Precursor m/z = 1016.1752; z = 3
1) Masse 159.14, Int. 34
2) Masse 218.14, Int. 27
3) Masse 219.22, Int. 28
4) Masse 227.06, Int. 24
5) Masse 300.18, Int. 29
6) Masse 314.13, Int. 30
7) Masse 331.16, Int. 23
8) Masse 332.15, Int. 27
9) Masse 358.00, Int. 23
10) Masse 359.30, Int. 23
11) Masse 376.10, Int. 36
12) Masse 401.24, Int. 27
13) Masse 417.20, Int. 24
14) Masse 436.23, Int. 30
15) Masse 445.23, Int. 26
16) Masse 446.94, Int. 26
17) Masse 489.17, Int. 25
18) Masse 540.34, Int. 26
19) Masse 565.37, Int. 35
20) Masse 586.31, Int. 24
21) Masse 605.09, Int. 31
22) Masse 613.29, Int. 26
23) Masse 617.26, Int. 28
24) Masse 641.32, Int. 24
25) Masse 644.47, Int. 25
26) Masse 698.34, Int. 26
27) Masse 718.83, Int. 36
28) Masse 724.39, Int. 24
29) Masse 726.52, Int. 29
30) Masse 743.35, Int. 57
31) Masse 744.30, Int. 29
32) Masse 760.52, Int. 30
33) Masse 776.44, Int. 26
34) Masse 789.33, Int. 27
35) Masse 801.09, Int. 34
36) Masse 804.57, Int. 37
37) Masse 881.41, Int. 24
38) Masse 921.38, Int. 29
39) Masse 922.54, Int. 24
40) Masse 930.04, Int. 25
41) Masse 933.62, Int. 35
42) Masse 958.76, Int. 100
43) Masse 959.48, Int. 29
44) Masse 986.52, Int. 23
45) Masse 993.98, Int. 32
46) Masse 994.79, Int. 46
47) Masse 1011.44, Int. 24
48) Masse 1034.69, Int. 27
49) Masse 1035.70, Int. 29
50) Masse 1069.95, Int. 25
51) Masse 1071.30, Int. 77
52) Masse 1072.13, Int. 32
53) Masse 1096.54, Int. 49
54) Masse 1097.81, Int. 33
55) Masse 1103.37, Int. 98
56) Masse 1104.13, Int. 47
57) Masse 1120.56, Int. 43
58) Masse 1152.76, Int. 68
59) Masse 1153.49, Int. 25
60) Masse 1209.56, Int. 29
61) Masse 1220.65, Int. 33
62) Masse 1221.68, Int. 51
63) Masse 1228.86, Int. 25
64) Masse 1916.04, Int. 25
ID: GELTDNLVAM[Oxidation]APAAGYHVWLWAVEAFAK, 0.99
Modified residues: oxidation on M10; Theoretical neutral mass: 3045.5059 Da; Error: -0.7 ppm; Explained intensity: 34%; Backbone bonds with an ion: 13 of 27; Taxon: Homo sapiens; Precursor neutral mass: 3045.504 Da; Stretches of unproven order: G1-L3, D5-N6, A9-M10, P12-V18, W21-V23, A25-F26, A27-K28
Marked peaks:
1) Masse 159.14, Int. 34 [imm(W)]
2) Masse 218.14, Int. 27 [y2]
3) Masse 219.22, Int. 28 [?]
4) Masse 227.06, Int. 24 [?]
5) Masse 300.18, Int. 29 [b3]
6) Masse 314.13, Int. 30 [?]
7) Masse 331.16, Int. 23 [?]
8) Masse 332.15, Int. 27 [?]
9) Masse 358.00, Int. 23 [?]
10) Masse 359.30, Int. 23 [?]
11) Masse 376.10, Int. 36 [?]
12) Masse 401.24, Int. 27 [b4]
13) Masse 417.20, Int. 24 [?]
14) Masse 436.23, Int. 30 [y4]
15) Masse 445.23, Int. 26 [?]
16) Masse 446.94, Int. 26 [?]
17) Masse 489.17, Int. 25 [?]
18) Masse 540.34, Int. 26 [?]
19) Masse 565.37, Int. 35 [y5]
20) Masse 586.31, Int. 24 [?]
21) Masse 605.09, Int. 31 [?]
22) Masse 613.29, Int. 26 [b6-NH3]
23) Masse 617.26, Int. 28 [?]
24) Masse 641.32, Int. 24 [?]
25) Masse 644.47, Int. 25 [?]
26) Masse 698.34, Int. 26 [?]
27) Masse 718.83, Int. 36 [?]
28) Masse 724.39, Int. 24 [?]
29) Masse 726.52, Int. 29 [?]
30) Masse 743.35, Int. 57 [b7]
31) Masse 744.30, Int. 29 [b7 13C]
32) Masse 760.52, Int. 30 [?]
33) Masse 776.44, Int. 26 [?]
34) Masse 789.33, Int. 27 [?]
35) Masse 801.09, Int. 34 [?]
36) Masse 804.57, Int. 37 [?]
37) Masse 881.41, Int. 24 [?]
38) Masse 921.38, Int. 29 [y8]
39) Masse 922.54, Int. 24 [?]
40) Masse 930.04, Int. 25 [?]
41) Masse 933.62, Int. 35 [?]
42) Masse 958.76, Int. 100 [y17^2]
43) Masse 959.48, Int. 29 [?]
44) Masse 986.52, Int. 23 [?]
45) Masse 993.98, Int. 32 [y18^2]
46) Masse 994.79, Int. 46 [?]
47) Masse 1011.44, Int. 24 [?]
48) Masse 1034.69, Int. 27 [y9]
49) Masse 1035.70, Int. 29 [?]
50) Masse 1069.95, Int. 25 [?]
51) Masse 1071.30, Int. 77 [?]
52) Masse 1072.13, Int. 32 [?]
53) Masse 1096.54, Int. 49 [?]
54) Masse 1097.81, Int. 33 [?]
55) Masse 1103.37, Int. 98 [y20^2]
56) Masse 1104.13, Int. 47 [?]
57) Masse 1120.56, Int. 43 [?]
58) Masse 1152.76, Int. 68 [y21^2]
59) Masse 1153.49, Int. 25 [?]
60) Masse 1209.56, Int. 29 [y22^2]
61) Masse 1220.65, Int. 33 [y10]
62) Masse 1221.68, Int. 51 [?]
63) Masse 1228.86, Int. 25 [?]
64) Masse 1916.04, Int. 25 [y17]

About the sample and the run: Organisms in this study: Homo sapiens and Mus musculus. Experimental condition: extract: in-gel tryptic digest. enzyme=trypsin. Instrument: Orbitrap Fusion Lumos; fragmentation: HCD. Fragment m/z values are accurate only to about 0.5.